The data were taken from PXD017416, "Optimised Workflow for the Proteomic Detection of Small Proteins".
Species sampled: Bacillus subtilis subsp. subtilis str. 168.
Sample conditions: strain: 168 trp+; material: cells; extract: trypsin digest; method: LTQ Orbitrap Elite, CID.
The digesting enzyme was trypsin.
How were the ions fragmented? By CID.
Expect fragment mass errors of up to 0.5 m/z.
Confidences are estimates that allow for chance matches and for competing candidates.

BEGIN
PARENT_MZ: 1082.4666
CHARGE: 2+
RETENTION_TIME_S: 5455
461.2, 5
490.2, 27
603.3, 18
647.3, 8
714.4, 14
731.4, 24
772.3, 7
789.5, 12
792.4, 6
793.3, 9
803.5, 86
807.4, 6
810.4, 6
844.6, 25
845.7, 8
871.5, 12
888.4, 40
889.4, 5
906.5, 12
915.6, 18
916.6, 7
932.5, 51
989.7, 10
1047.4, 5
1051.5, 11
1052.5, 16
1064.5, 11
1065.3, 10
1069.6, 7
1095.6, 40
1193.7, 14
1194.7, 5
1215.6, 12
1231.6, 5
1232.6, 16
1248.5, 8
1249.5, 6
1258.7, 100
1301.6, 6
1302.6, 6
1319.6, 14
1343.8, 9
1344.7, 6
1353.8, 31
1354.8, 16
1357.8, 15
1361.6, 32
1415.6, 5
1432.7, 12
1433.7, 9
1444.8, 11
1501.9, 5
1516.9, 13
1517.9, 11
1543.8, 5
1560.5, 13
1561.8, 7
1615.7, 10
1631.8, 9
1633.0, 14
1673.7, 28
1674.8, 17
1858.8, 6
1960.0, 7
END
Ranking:
#1 (cam)-FDDNGGGSVYYEPNSFGGPK, probability 30%
Identified fragments: 1258.7 -> y11, 803.5 -> y8, 932.5 -> y9, 888.4 -> b9-H2O, 1095.6 -> y10, 1361.6 -> b12, 1052.5 -> b10-NH3, 1232.6 -> b11, 1357.8 -> y12, 789.5 -> b8-H2O, 906.5 -> b9, 1215.6 -> b11-NH3, 1051.5 -> b10-H2O, 1444.8 -> y13, 1615.7 -> y16, 1960.0 -> y19, 1069.6 -> b10, 807.4 -> b8, 1501.9 -> y14